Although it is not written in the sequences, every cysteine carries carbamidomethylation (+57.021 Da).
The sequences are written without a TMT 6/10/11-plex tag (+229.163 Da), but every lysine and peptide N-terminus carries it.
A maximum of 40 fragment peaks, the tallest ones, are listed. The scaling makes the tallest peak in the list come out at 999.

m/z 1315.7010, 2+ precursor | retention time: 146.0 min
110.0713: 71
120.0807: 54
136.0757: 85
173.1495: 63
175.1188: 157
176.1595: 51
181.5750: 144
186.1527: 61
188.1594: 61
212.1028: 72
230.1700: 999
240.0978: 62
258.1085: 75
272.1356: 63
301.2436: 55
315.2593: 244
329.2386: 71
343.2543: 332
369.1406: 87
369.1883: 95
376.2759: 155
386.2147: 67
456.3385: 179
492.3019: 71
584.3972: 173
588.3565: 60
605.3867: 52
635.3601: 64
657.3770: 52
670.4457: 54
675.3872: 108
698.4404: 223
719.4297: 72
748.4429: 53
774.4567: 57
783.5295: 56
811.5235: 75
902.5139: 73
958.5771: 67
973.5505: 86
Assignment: LLQNILEQEQEQVLYSSPNR, 90%
Matched intensity: 60%
Backbone bonds with an ion: 7 of 19
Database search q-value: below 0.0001
Protein's organism: Mus musculus
Measured neutral mass: 2629.387 Da
Residues whose order the peaks leave open: L6-S17, P18-N19
Peaks accounted for: immonium Y = 136.0757, y1 = 175.1188, whole tag = 230.1700, y2-NH3 = 272.1356, a1 = 315.2593, b1 = 343.2543, y3-NH3 = 369.1883, y3 = 386.2147, b2 = 456.3385, b3 = 584.3972, a4 = 670.4457, b4 = 698.4404, a5 = 783.5295, b5 = 811.5235

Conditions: The sample was sourced from Mus musculus. Proteins were cut into peptides with trypsin. How were the spectra acquired? On Orbitrap Eclipse, using HCD.